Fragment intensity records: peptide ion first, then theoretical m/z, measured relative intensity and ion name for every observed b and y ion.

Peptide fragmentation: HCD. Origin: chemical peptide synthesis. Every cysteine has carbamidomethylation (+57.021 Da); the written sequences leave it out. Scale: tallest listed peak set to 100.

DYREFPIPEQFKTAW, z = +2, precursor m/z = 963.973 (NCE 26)
205.097 / 8 "y1"
276.134 / 2 "y2"
377.182 / 1 "y3"
435.199 / 2 "b3"
505.277 / 13 "y4"
564.241 / 4 "b4"
638.304 / 2 "b10++"
652.345 / 7 "y5"
711.310 / 15 "b5"
711.838 / 4 "b11++"
775.886 / 4 "b12++"
780.404 / 4 "y6"
824.928 / 2 "y13++"
826.409 / 46 "b13++"
861.928 / 54 "b14++"
909.446 / 4 "y7"
921.446 / 100 "b7"
1006.499 / 33 "y8"
1147.542 / 9 "b9"
1216.636 / 5 "y10"
1275.600 / 10 "b10"
1422.669 / 6 "b11"

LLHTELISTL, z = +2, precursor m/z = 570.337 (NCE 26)
132.102 / 35 "y1"
227.175 / 4 "b2"
233.150 / 76 "y2"
320.182 / 28 "y3"
354.208 / 3 "b6++"
364.234 / 10 "b3"
410.750 / 8 "b7++"
433.266 / 3 "y4"
454.266 / 6 "b8++"
465.282 / 4 "b4"
504.790 / 3 "b9++"
594.325 / 30 "b5"
707.409 / 88 "b6"
776.440 / 12 "y7"
820.493 / 100 "b7"
907.525 / 39 "b8"
1008.572 / 8 "b9"

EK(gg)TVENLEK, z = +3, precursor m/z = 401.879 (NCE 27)
147.113 / 28 "y1"
252.145 / 3 "y4++"
276.155 / 29 "y2"
372.188 / 21 "b2"
389.239 / 26 "y3"
416.724 / 3 "y7++"
473.235 / 20 "b3"
503.282 / 58 "y4"
572.304 / 8 "b4"
632.325 / 100 "y5"
701.346 / 4 "b5"
731.393 / 16 "y6"
832.441 / 16 "y7"

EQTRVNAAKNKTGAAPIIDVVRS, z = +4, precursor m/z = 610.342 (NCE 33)
106.050 / 4 "y1"
258.108 / 3 "b2"
262.151 / 2 "y2"
344.703 / 5 "y6++"
361.219 / 12 "y3"
400.206 / 2 "b7++"
435.725 / 1 "b8++"
449.771 / 31 "y8++"
460.288 / 33 "y4"
514.278 / 3 "b15+++"
515.257 / 1 "b4"
546.629 / 18 "b16+++"
575.315 / 100 "y5"
584.323 / 5 "b17+++"
614.326 / 2 "b5"
620.841 / 4 "b11++"
660.360 / 3 "b19+++"
688.399 / 93 "y6"
720.912 / 2 "y14++"
727.754 / 2 "y21+++"
728.369 / 3 "b6"
735.395 / 7 "b14++"
770.913 / 54 "b15++"
784.960 / 2 "y15++"
799.406 / 5 "b7"
801.483 / 19 "y7"
819.440 / 2 "b16++"
870.443 / 7 "b8"
875.982 / 26 "b17++"
898.536 / 21 "y8"
998.538 / 3 "b9"

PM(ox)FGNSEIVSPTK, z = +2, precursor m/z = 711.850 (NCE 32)
147.113 / 24 "y1"
245.095 / 100 "b2"
248.160 / 12 "y2"
345.213 / 76 "y3"
392.164 / 15 "b3"
432.245 / 80 "y4"
449.185 / 6 "b4"
531.314 / 22 "y5"
563.228 / 9 "b5"
644.398 / 15 "y6"
650.260 / 4 "b6"
663.324 / 8 "y12++"
773.440 / 10 "y7"
779.303 / 10 "b7"
860.472 / 16 "y8"
892.387 / 8 "b8"
974.515 / 12 "y9"
991.455 / 6 "b9"
1031.537 / 42 "y10"
1078.487 / 5 "b10"
1178.605 / 66 "y11"
1325.641 / 8 "y12"

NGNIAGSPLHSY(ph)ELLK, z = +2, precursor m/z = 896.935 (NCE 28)
147.113 / 23 "y1"
172.072 / 22 "b2"
260.197 / 21 "y2"
286.115 / 68 "b3"
373.281 / 6 "y3"
399.199 / 32 "b4"
470.236 / 11 "b5"
590.294 / 16 "y9++"
614.289 / 11 "b7"
633.810 / 3 "y10++"
662.321 / 13 "y11++"
697.839 / 28 "y12++"
710.798 / 14 "b13++"
745.353 / 9 "y5"
754.381 / 20 "y13++"
767.340 / 4 "b14++"
811.403 / 13 "y14++"
832.385 / 33 "y6"
839.914 / 18 "y15++"
961.485 / 14 "b10"
969.444 / 29 "y7"
1082.528 / 4 "y8"
1179.581 / 100 "y9"
1266.613 / 24 "y10"
1323.634 / 79 "y11"
1394.672 / 86 "y12"
1420.589 / 5 "b13"
1507.756 / 9 "y13"
1533.673 / 13 "b14"
1646.757 / 17 "b15"

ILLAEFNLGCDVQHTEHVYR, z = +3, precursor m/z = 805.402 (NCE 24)
175.119 / 4 "y1"
227.175 / 100 "b2"
338.182 / 4 "y2"
340.259 / 32 "b3"
411.297 / 11 "b4"
540.339 / 7 "b5"
574.310 / 7 "y4"
722.325 / 4 "y11++"
750.836 / 50 "y12++"
801.451 / 4 "b7"
804.400 / 4 "y6"
807.378 / 21 "y13++"
864.400 / 39 "y14++"
914.535 / 4 "b8"
937.934 / 57 "y15++"
941.459 / 4 "y7"
1002.455 / 54 "y16++"
1037.974 / 79 "y17++"
1094.516 / 86 "y18++"
1151.058 / 4 "y19++"

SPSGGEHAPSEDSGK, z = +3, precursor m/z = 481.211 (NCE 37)
147.113 / 13 "y1"
185.092 / 34 "b2"
204.134 / 16 "y2"
272.124 / 5 "b3"
291.166 / 46 "y3"
326.638 / 11 "b7++"
360.164 / 18 "y7++"
406.193 / 16 "y4"
464.212 / 10 "y9++"
515.210 / 6 "b6"
535.236 / 9 "y5"
557.244 / 3 "y11++"
585.755 / 9 "y12++"
622.268 / 28 "y6"
629.271 / 33 "y13++"
652.269 / 4 "b7"
677.797 / 3 "y14++"
719.321 / 100 "y7"
723.306 / 3 "b8"
790.358 / 27 "y8"
927.417 / 4 "y9"